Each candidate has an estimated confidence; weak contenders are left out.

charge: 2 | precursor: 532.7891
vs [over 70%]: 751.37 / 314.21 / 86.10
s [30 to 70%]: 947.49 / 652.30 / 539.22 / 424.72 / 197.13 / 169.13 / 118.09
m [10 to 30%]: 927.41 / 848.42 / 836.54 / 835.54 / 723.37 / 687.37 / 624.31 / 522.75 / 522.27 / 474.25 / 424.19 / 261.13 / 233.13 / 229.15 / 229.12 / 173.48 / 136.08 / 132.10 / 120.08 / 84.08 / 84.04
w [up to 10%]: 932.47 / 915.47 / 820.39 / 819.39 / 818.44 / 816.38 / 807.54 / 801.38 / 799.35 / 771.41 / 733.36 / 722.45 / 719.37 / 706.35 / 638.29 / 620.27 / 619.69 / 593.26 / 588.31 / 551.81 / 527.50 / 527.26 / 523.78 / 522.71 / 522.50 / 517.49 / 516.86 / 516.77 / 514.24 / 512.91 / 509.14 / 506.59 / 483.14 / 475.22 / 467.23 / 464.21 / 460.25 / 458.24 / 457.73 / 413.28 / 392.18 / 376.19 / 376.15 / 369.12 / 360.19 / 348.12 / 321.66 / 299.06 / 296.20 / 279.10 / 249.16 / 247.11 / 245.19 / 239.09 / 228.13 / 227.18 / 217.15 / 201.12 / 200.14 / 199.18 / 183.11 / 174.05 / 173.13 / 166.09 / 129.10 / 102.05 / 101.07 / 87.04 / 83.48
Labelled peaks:
ion	m/z
immonium L/I	86.10
y1	118.09
immonium Y	136.08
b2-64	197.13
int DI-28	201.12
y2	217.15
int DI	229.12
a2	233.13
b2	261.13
int YD	279.10
y3-18	296.20
y3	314.21
b3-64	360.19
int LYD	392.18
y4	413.28
b3	424.19
b4-64	475.22
precursor-18(2+)	523.78
b4	539.22
b5-64	588.31
a5	624.31
b5	652.30
b6-64	687.37
a6	723.37
b6-18	733.36
b6	751.37
b7	848.42
b8	947.49
Possible sequences:
1) M[+15.9949]LYDIVPVV [99%]
Bond coverage: 7 of 8
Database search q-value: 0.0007
Protein's organism: Homo sapiens
Precursor neutral mass: 1063.564 Da
Residues the ladder does not order: M1-L2

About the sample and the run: In terms of species, the sample is from Homo sapiens. The sample: run type: fraction series; strain: SK-N-MC expressing HLA-A*02:01; material: cells; health: Ewing sarcoma; treatment: interferon gamma; dose: 100 IU/mL; time: 24 h; extract: HLA class I peptides (bb7.2 immunoprecipitation); fraction: 5. There was no protease digestion in this experiment. MS2 spectra: HCD, acquired on Orbitrap Fusion.